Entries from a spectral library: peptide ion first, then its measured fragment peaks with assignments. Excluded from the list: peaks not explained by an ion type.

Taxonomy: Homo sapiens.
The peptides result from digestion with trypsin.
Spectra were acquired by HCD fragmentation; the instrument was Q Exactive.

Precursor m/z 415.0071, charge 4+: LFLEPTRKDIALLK
• peak 102.0552 4 <E immonium>
• peak 120.0807 100 <F immonium>
• peak 129.1021 17 <y1-H2O>
• peak 130.0861 14 <y1-NH3>
• peak 147.1126 22 <y1>
• peak 215.1389 28 <int LE-CO>
• peak 233.1646 68 <a2>
• peak 242.1860 3 <y2-H2O>
• peak 243.1337 12 <int LE>
• peak 260.1967 17 <y2>
• peak 261.1595 20 <b2>
• peak 373.2800 6 <y3>
• peak 385.5791 8 <y10+++>
• peak 444.3167 4 <y4>
• peak 529.3398 3 <y9++>
• peak 557.4003 5 <y5>
• peak 568.8611 4 <y10-H2O++>
• peak 577.8654 69 <y10++>
• peak 598.3289 7 <int PTRKD>
• peak 633.3809 9 <y11-H2O++>
• peak 642.3863 29 <y11++>
• peak 698.9288 15 <y12++>
• peak 711.4143 4 <int PTRKDI>
• peak 840.4553 3 <b7-NH3>
Certainty: 0.99